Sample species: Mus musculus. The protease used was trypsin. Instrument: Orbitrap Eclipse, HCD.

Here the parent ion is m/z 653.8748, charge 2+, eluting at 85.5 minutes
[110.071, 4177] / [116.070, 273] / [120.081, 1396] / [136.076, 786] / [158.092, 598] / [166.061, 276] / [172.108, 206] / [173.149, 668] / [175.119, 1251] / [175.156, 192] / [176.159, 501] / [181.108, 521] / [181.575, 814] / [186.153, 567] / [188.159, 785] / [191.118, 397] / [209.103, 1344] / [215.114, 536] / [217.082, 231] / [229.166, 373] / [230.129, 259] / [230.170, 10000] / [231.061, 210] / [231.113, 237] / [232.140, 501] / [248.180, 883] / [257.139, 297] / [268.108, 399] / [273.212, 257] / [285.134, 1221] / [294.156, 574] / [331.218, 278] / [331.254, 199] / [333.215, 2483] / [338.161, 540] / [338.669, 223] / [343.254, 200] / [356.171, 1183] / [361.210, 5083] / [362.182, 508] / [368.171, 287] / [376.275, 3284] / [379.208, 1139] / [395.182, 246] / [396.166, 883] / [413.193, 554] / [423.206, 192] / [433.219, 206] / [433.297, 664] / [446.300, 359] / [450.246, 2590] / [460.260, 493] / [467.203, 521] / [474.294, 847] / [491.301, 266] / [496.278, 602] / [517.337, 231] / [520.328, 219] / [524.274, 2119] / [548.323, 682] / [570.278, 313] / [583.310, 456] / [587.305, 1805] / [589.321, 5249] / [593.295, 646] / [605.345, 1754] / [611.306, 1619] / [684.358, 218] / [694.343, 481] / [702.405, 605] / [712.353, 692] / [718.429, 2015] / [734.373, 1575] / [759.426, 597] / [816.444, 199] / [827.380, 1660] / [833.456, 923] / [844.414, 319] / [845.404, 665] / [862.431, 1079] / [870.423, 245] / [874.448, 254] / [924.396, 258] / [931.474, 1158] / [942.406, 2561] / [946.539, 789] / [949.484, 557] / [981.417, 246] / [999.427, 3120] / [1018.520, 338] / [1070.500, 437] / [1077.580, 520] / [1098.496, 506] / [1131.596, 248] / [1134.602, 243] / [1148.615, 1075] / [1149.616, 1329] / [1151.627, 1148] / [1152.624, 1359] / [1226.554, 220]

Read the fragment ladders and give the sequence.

The precursor ion at m/z 653.8748 carries charge 2+, so its neutral mass is 1305.735 Da.

y series, C-terminal residue first, counted from water plus a proton (19.018):
y1 376.275: +357.257 = K(+229.16)
y2 491.301: +115.026 = D
y3 548.323: +57.022 = G
y4 605.345: +57.022 = G
y5 718.429: +113.084 = L/I
y6 833.456: +115.027 = D
y7 946.539: +113.083 = L/I
From the end of the y ladder to the whole peptide (MH+): 360.20 = M with the terminal +229.16

Reading from the N-terminal end, the b series starts at a proton (1.007):
b1 361.210: +360.203 = M with the terminal +229.16
b2 474.294: +113.084 = L/I
b3 589.321: +115.027 = D
b4 702.405: +113.084 = L/I
b5 759.426: +57.021 = G
b6 816.444: +57.018 = G
b7 931.474: +115.030 = D
Difference between MH+ less water and the last b ion: 357.26 = K(+229.16)

The peptide comes out as (tmt)-MLDIGGDK(tmt), calculated mass 1305.737 Da. Note that the steps do not separate L from I.

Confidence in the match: secure
What each peak is:
m/z 230.170: cleaved tag
m/z 589.321: b3
m/z 361.210: b1
m/z 376.275: y1
m/z 333.215: a1
m/z 718.429: y5
m/z 605.345: y4
m/z 931.474: b7
m/z 833.456: y6
m/z 474.294: b2
m/z 946.539: y7
m/z 548.323: y3
m/z 702.405: b4
m/z 759.426: b5
m/z 446.300: a2
m/z 491.301: y2
m/z 816.444: b6
Probably mixed in: (tmt)-MYSTDDGVQFHAFGR, 3+, precursor 653.98. Ions: y1 175.119, y2 232.140, y3 379.208, y4 450.246, b2 524.274, y5 587.305, b3 611.306, b4 712.353, y6 734.373, b5 827.380, y7 862.431, b6 942.406, b7 999.427, y9 1018.520, b8 1098.496, b9 1226.554